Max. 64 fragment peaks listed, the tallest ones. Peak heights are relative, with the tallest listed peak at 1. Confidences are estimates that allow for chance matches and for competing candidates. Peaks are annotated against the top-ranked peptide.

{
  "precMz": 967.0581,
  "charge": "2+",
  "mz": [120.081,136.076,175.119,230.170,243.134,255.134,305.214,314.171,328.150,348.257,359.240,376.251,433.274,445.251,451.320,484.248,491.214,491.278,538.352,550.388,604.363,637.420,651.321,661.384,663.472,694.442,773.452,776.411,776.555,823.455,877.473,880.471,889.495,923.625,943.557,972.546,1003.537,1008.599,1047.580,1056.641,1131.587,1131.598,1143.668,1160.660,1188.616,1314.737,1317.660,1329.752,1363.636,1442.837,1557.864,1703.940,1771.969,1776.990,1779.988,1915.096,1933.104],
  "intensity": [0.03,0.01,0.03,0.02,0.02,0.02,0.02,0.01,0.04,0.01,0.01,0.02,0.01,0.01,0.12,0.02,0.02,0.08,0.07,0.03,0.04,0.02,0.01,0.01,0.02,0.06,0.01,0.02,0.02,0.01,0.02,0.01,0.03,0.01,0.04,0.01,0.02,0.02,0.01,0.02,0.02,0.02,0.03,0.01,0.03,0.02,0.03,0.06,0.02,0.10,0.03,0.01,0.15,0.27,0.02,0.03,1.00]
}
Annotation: 175.119 y1 | 359.240 y3 | 773.452 y7 | 943.557 y9 | 1056.641 y10 | 1143.668 y11 | 1329.752 y12 | 1442.837 y13 | 1557.864 y14 | 376.251 b1 | 491.278 b2 | 604.363 b3 | 877.473 b5 | 1047.580 b7 | 1160.660 b8 | 972.546 b6-H2O | 1314.737 b10-H2O | 348.257 a1 | 1933.104 parent | 305.214 whole tag
Best hit: (+304.21)-ADIWSLGITAIELAR, probability 99%
Elemental formula: C82[13C]7H146N20[15N]2O25; Monoisotopic mass: 1932.1005 Da; Precursor error: +0.6 ppm; Explained intensity: 55%; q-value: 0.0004; Precursor neutral mass: 1932.102 Da

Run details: Sampled organism(s): Python bivittatus. The proteins underwent trypsin digestion. Instrument | Q Exactive HF-X. Fragments with a clear isotope pattern were recalculated as singly charged ions.